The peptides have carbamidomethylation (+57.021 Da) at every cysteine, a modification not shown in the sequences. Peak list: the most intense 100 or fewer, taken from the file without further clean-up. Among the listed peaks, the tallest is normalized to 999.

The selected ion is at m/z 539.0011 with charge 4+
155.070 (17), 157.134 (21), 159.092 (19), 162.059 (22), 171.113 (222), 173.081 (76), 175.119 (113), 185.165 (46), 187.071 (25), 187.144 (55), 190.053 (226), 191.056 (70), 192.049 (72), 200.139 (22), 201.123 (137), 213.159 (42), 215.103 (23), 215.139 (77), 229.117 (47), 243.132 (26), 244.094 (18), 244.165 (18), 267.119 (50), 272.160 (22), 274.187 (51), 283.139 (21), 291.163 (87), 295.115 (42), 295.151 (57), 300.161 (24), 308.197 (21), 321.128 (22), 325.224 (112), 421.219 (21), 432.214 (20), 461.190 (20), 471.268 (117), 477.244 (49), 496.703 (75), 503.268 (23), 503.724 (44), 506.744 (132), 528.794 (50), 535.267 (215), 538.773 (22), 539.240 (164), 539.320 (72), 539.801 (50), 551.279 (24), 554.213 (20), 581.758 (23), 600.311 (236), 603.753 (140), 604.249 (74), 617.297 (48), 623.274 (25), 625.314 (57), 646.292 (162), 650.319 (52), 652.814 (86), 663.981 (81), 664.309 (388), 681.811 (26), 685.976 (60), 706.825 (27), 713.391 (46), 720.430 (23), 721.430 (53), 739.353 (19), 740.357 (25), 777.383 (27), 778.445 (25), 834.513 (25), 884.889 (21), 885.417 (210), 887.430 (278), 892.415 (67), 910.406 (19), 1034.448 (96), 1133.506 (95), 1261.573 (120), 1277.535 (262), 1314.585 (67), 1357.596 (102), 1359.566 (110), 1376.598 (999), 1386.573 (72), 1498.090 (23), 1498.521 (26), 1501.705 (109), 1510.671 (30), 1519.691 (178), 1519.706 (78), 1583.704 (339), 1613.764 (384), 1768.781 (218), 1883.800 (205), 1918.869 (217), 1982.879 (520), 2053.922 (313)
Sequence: VAVDGQPESIVQDIENM(ox)VR with a calcium ion in place of two protons (+37.947 Da); the site is not settled
Estimated confidence: probable
Precursor neutral mass: 2151.975 Da
Annotation:
175.119	y1
274.187	y2
421.219	y3
535.267	y4
664.309	y5
777.383	y6
892.415	y7
1583.704	y13
1768.781	y15
884.889	y15++
1883.800	y16
1982.879	y17
2053.922	y18
171.113	b2
1034.448	b10
1133.506	b11
1261.573	b12
1376.598	b13
471.268	y4-CH4SO
600.311	y5-CH4SO
646.292	y5-H2O
713.391	y6-CH4SO
551.279	y9-H2O++
1519.706	y13-CH4SO
1918.869	y17-CH4SO
650.319	b7-NH3
1359.566	b13-NH3
185.165	int. IV-CO
201.123	int. SI
213.159	int. IV
215.103	int. VD
215.139	int. IE-CO
229.117	int. DI
243.132	int. IE
244.094	int. QD
283.139	int. GQP

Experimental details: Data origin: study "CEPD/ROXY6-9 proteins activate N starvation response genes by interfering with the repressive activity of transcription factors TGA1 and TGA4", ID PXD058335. The biological material was derived from Arabidopsis thaliana. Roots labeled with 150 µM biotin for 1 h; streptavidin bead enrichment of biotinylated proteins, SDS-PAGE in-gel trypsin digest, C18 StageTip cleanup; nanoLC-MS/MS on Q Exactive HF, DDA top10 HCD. Digestion: trypsin. The instrument in this experiment was Q Exactive HF. Processing: isotope clusters collapsed and converted to charge 1; other peaks left as measured.